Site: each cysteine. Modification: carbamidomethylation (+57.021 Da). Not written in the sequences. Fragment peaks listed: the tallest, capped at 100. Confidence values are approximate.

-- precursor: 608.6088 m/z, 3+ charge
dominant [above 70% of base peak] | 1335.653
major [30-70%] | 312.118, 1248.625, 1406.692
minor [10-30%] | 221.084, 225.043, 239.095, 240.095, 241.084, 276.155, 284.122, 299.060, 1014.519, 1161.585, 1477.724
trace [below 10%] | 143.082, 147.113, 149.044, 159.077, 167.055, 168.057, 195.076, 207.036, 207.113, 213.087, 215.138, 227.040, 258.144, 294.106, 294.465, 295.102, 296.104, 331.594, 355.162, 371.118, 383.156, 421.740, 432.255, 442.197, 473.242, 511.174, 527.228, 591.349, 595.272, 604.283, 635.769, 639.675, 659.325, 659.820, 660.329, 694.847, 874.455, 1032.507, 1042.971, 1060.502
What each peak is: 147.11 is y1, 276.16 is y2, 159.08 is b2, 527.23 is b10++, 258.14 is y2-H2O
Suggested sequence: TGAFCGSDEKTPAPEEK
Estimated probability: 90%
PTMs: only the fixed ones
Formula: C76H118N20O30S
Bonds covered: 4 of 16
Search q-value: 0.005
From protein: Integrin beta epidermal growth factor-like domain-containing protein (C05D9.3, A0A4V0IN84)
Taxon: Caenorhabditis elegans
Neutral mass: 1822.805 Da
Order taken from the database: T1-G2, A3-K10, T11-E15

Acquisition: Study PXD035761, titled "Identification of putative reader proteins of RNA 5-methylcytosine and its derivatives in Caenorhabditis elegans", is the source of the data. The sample was taken from Caenorhabditis elegans. Experimental condition: material: whole worm lysate, RNA bait pulldown; time: gravid adult; medium: NGM plates with E. coli HB101. The proteins were cleaved with trypsin. Which instrument? Q Exactive. Fragment m/z values are singly charged equivalents where a charge could be assigned, and as recorded otherwise.